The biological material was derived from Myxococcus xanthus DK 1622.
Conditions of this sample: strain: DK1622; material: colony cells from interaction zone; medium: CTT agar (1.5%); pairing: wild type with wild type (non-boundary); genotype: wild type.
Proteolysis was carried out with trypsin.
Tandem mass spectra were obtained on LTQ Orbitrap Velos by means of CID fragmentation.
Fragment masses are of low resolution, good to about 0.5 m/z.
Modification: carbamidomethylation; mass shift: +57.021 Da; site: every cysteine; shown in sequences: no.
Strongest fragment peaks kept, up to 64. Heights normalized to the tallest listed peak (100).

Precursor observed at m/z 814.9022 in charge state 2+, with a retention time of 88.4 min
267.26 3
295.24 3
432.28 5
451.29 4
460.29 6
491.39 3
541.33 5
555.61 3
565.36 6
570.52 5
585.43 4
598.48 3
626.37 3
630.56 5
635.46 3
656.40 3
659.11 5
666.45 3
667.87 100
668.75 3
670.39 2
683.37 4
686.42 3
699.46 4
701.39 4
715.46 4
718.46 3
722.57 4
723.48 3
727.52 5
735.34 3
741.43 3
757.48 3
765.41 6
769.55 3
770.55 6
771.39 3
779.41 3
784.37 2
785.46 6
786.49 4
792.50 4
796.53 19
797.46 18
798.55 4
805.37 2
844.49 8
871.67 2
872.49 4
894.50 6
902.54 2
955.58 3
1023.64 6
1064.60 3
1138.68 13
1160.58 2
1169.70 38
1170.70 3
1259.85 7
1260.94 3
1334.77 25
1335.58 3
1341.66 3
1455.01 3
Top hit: FFPVDEESLNYLR
ID confidence: 0.99
Next best: nothing close
Mods: none
Calculated monoisotopic mass: 1627.7882 Da
Error: +1.0 ppm
Matched intensity: 44%
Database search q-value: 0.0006
Protein: Aconitate hydratase (acnA, Q1DCK3)
Protein positions: 310-322
Organism: Myxococcus xanthus
Precursor neutral mass: 1627.790 Da
Specificity: one end was not made by the enzyme
Peaks accounted for:
* 451.29 = y3
* 565.36 = y4
* 765.41 = y6
* 894.50 = y7
* 1023.64 = y8
* 1138.68 = y9
* 1334.77 = y11
* 667.87 = y11^2+
* 295.24 = b2
* 491.39 = b4
* 735.34 = b6
* 1064.60 = b9
* 1341.66 = b11
* 1160.58 = b10-18
* 267.26 = a2
* 1335.58 = y11 iso1